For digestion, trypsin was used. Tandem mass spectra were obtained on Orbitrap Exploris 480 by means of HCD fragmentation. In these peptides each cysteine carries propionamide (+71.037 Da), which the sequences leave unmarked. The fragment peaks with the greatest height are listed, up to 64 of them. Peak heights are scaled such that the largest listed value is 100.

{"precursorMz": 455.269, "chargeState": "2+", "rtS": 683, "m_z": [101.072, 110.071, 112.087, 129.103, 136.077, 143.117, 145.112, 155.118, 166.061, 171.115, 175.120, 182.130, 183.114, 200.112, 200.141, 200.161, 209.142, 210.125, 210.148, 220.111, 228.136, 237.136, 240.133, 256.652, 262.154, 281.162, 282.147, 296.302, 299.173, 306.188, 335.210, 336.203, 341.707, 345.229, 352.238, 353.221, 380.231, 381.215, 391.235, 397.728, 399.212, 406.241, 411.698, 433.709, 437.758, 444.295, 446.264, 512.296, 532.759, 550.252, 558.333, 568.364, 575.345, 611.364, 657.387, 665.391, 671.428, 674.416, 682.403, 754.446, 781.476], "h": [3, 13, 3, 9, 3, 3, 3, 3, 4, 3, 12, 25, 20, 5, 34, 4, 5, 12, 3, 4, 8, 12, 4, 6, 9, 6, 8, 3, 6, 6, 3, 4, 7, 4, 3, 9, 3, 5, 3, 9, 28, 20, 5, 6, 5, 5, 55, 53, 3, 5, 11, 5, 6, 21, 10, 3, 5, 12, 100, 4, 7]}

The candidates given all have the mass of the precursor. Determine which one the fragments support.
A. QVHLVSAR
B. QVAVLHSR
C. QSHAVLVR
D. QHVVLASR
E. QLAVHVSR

QVAVLHSR, choice B.

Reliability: 0.99
Fragment assignments:
  101.072 a1
  110.071 imm(H)
  112.087 imm(R-NH3)
  143.117 internal-VA-CO
  171.115 internal-VA
  175.120 y1
  200.141 a2
  210.125 b2-H2O
  228.136 b2
  256.652 y4^2
  262.154 y2
  281.162 b3-H2O
  282.147 b3-NH3
  299.173 b3
  306.188 y5^2
  341.707 y6^2
  380.231 b4-H2O
  381.215 b4-NH3
  391.235 y7^2
  399.212 y3
  446.264 prec-H2O^2
  512.296 y4
  611.364 y5
  682.403 y6
  781.476 y7